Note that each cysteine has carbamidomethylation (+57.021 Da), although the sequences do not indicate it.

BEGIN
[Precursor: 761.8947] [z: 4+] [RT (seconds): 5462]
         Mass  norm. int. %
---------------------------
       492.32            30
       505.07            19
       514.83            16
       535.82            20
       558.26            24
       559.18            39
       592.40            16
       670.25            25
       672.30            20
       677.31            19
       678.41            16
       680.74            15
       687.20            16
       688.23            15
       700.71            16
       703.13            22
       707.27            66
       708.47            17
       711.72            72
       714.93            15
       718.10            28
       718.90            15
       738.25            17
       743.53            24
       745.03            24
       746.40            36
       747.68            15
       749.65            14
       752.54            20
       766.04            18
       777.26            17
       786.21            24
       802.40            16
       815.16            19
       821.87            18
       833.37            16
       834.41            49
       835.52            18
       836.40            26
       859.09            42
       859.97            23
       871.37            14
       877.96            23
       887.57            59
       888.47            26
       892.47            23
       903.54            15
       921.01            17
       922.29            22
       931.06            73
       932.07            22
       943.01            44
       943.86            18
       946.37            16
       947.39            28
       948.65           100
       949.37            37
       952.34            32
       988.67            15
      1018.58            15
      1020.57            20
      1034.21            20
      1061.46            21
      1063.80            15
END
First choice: TVPPAVTGVTFLSGGQSEEEASINLNAINK at M+1, probability 50%
Assignments: 559.18 is y5+; 672.30 is y6+; 859.09 is y16++; 887.57 is y17++; 931.06 is y18++

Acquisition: The digesting enzyme was trypsin. Fragmentation technique: CID. Low-resolution MS/MS; allow 0.5 m/z on fragment masses.